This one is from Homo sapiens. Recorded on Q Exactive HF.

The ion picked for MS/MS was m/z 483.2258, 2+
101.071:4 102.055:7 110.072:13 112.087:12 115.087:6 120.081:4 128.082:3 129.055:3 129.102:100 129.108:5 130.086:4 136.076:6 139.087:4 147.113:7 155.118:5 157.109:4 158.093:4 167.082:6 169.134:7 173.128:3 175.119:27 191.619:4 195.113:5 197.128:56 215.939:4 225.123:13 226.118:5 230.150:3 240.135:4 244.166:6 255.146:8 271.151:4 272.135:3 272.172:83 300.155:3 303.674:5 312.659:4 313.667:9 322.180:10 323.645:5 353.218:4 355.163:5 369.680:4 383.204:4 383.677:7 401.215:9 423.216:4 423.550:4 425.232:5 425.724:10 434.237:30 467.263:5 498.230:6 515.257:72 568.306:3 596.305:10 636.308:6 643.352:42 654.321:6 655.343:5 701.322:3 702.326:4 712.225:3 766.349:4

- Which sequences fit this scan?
  [+42.0106]-S[+79.9663]LKNEPR - 99%

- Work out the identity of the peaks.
  102.055 [immonium E], 112.087 [immonium R-17], 157.109 [y1-18], 158.093 [y1-17], 175.119 [y1], 225.123 [b2-98], 255.146 [y2-17], 272.172 [y2], 313.667 [y5-17(2+)], 322.180 [y5(2+)], 353.218 [b3-98], 383.204 [y3-18], 401.215 [y3], 434.237 [p-98(2+)], 467.263 [b4-98], 498.230 [y4-17], 515.257 [y4], 596.305 [b5-98], 643.352 [y5]